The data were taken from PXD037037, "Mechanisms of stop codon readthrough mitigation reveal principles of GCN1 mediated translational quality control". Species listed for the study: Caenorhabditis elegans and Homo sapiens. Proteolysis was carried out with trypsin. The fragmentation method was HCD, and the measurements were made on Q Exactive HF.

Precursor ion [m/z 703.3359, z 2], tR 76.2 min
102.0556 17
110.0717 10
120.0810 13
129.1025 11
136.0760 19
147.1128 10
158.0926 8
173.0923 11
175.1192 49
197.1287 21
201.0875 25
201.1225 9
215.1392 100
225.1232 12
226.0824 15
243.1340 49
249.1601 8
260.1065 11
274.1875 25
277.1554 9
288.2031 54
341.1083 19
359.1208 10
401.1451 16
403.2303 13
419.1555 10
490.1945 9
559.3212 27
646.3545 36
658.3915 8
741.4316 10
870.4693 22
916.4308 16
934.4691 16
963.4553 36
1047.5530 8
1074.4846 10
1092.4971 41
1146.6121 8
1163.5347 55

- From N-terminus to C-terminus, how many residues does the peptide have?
  It contains 11 residues.

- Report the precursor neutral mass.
  Applying (m/z − 1.00728) × 2 yields 1404.657 Da.

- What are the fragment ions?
  y1 +R = 175.1192, y2 +I = 288.2031, y5 +EQL = 658.3915, y7 +EM(ox) = 934.4691, y8 +I = 1047.5530, b3 +END = 359.1208, y1-NH3 = 158.0926, y6-CH4SO = 741.4316, y7-CH4SO = 870.4693, b2-H2O = 226.0824, b3-H2O = 341.1083, a1 = 102.0556

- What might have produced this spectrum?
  {"ENDIEM(ox)EQLIR": "99%"}